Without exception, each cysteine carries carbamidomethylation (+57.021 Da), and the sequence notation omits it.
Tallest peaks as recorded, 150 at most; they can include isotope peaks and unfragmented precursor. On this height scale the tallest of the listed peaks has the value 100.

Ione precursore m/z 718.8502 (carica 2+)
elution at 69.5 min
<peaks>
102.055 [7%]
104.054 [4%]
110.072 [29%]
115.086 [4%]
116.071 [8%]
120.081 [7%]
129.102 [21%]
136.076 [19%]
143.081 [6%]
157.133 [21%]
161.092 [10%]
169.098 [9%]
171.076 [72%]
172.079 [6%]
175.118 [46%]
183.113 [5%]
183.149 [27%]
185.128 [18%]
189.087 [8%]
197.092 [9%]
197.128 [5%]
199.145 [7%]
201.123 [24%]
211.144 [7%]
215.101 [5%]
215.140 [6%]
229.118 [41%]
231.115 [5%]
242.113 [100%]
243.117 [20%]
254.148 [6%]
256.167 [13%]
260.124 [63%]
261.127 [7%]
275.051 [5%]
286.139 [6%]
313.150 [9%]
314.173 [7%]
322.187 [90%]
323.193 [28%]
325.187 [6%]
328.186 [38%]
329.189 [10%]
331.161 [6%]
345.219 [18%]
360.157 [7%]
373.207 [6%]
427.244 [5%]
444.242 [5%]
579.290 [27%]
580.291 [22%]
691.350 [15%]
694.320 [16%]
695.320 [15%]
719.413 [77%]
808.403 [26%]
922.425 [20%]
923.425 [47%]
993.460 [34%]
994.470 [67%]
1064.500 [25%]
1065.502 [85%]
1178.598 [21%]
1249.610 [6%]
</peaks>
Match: TSALAADLDAADFR
ID confidence: fairly confident
Share of listed intensity explained: 51%
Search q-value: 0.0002
Measured neutral mass: 1435.686 Da
Residues whose order the peaks leave open: T1-S2, D7-L8, A10-D12
Fragment ions: 242.113 [b3-H2O] | 322.187 [y2] | 171.076 [b2-H2O] | 260.124 [b3] | 175.118 [y1] | 229.118 [int DL] | 993.460 [y9] | 323.193 [y2 13C] | 579.290 [y5] | 1064.500 [y10] | 201.123 [int DL-CO] | 157.133 [int AL-CO] | 243.117 [b3-H2O 13C] | 922.425 [y8] | 185.128 [int AL] | 694.320 [y6] | 256.167 [int ALA] | 161.092 [a2] | 189.087 [b2] | 120.081 [F immonium] | 261.127 [b3 13C] | 373.207 [b4] | 143.081 [int AA] | 172.079 [b2-H2O 13C] | 444.242 [b5] | 115.086 [int AA-CO]

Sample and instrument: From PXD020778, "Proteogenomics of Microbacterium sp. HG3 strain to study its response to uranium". The sample is from Microbacterium sp. Conditions of this sample: strain: HG3. Peptides were generated by digestion with trypsin. Instrument for these spectra: Q Exactive HF.